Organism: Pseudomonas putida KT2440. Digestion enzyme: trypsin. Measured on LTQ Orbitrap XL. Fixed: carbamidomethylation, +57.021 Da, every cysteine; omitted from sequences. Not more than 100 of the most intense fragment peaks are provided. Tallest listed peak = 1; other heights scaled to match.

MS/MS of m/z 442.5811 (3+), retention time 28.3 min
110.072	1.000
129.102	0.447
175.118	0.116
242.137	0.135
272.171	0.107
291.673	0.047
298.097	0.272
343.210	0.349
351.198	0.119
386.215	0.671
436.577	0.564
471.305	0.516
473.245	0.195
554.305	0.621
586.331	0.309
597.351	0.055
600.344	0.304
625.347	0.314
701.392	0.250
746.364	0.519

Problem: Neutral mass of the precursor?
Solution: The neutral mass is 1324.721 Da, from (m/z − 1.00728) × 3.

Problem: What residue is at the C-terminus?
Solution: R, that is, arginine.

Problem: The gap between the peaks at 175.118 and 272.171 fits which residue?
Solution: For a gap of 97.053, the match is proline (P), with residue mass 97.053.

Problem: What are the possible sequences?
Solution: RSAAPAATEKAPR
How sure: almost certain

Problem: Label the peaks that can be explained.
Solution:
175.118,y1
242.137,b5++
272.171,y2
291.673,y5-H2O++
343.210,y3
351.198,y6++
386.215,b4
436.577,precursor-H2O+++
471.305,y4
554.305,b6
600.344,y5
625.347,b7
701.392,y6